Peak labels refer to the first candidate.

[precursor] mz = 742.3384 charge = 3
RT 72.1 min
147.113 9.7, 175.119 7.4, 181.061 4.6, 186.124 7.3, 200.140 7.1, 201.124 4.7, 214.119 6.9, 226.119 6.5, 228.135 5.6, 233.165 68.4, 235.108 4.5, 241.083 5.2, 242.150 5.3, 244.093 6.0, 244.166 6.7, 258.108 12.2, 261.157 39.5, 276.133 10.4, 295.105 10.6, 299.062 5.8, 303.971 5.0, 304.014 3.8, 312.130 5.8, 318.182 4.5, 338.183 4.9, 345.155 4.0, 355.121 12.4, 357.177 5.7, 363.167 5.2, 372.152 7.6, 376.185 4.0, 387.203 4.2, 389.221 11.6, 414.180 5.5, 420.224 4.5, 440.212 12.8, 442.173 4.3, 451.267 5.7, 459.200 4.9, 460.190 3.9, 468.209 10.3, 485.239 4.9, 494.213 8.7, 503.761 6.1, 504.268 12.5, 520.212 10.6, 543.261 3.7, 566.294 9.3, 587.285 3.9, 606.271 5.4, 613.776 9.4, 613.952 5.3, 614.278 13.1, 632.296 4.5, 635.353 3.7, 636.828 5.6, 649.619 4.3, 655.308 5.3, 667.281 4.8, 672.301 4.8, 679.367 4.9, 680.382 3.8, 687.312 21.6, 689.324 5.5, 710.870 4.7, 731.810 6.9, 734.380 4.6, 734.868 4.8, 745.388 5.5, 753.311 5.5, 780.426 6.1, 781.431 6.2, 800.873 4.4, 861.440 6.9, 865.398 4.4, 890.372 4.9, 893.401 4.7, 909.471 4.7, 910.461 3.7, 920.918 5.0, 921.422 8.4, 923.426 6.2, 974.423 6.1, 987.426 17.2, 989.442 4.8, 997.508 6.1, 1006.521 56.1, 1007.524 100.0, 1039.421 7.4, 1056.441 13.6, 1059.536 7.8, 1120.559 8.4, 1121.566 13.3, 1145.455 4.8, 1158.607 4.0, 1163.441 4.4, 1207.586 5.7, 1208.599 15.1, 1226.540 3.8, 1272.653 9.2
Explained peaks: none made
Peptide: unassigned
Neutral mass: 2223.993 Da

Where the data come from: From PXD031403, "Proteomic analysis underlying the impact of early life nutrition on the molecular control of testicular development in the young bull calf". Organism: Bos taurus. Experimental condition: material: testes parenchyma. Protease: trypsin. For these measurements the instrument was Q Exactive and fragmentation was done by HCD.